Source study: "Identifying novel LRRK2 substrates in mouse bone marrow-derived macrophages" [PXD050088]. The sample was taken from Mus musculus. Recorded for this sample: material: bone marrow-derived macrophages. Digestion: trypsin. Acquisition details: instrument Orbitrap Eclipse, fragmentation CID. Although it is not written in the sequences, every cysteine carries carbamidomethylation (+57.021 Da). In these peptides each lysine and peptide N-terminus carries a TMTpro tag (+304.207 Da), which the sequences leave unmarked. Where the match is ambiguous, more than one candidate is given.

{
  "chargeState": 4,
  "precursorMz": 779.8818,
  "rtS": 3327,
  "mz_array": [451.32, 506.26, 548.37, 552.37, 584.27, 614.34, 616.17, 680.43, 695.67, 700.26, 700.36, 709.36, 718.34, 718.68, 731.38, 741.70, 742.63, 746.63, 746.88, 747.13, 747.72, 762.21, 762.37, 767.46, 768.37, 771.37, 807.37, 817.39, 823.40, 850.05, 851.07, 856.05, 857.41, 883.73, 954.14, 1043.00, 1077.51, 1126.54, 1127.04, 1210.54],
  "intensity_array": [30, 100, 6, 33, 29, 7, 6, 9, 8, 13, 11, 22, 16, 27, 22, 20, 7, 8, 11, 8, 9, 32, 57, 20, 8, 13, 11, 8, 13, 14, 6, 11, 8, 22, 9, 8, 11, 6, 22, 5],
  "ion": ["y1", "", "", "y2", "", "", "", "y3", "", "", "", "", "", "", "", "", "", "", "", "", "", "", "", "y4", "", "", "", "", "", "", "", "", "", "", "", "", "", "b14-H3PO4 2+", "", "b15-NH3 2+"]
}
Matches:
1) RKLDDDDDDEEES(ph)VSQTK	60%
Precursor neutral mass: 3115.498 Da